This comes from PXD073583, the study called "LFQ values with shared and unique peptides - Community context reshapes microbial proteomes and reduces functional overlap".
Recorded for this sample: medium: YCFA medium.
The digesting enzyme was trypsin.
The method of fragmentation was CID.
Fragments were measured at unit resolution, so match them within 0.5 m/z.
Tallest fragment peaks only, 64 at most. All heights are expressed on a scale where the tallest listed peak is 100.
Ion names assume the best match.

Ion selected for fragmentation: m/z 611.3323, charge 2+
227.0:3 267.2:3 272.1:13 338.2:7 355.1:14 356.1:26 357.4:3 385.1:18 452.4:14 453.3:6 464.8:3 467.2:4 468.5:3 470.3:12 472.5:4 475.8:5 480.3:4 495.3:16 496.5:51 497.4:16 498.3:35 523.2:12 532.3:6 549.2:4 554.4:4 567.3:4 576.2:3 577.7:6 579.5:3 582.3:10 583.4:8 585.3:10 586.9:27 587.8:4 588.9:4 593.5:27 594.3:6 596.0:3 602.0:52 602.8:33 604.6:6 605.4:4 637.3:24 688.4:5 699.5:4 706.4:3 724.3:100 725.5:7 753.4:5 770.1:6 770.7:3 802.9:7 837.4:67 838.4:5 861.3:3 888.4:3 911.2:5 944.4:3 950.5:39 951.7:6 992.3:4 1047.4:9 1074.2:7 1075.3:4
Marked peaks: 338.2 = y2 | 523.2 = y4 | 637.3 = y5 | 724.3 = y6 | 837.4 = y7 | 950.5 = y8 | 475.8 = y8 2+ | 532.3 = y9 2+ | 272.1 = b3 | 385.1 = b4 | 498.3 = b5 | 585.3 = b6 | 699.5 = b7 | 1047.4 = b10 | 706.4 = y6-H2O | 480.3 = b5-H2O | 567.3 = b6-H2O | 753.4 = b8-NH3 | 470.3 = a5 | 602.0 = parent-H2O 2+ | 725.5 = y6 13C | 838.4 = y7 13C | 951.7 = y8 13C
ID: TGIIISNANYR
Probability: 99%
Also possible: none
Modified residues: none | Chemical formula: C53H88N16O17 | Theoretical neutral mass: 1220.6513 Da | Precursor error: -1.1 ppm | Share of listed intensity explained: 55% | Bond coverage: 8 of 10 | Species: Butyrivibrio fibrisolvens | Observed mass: 1220.650 Da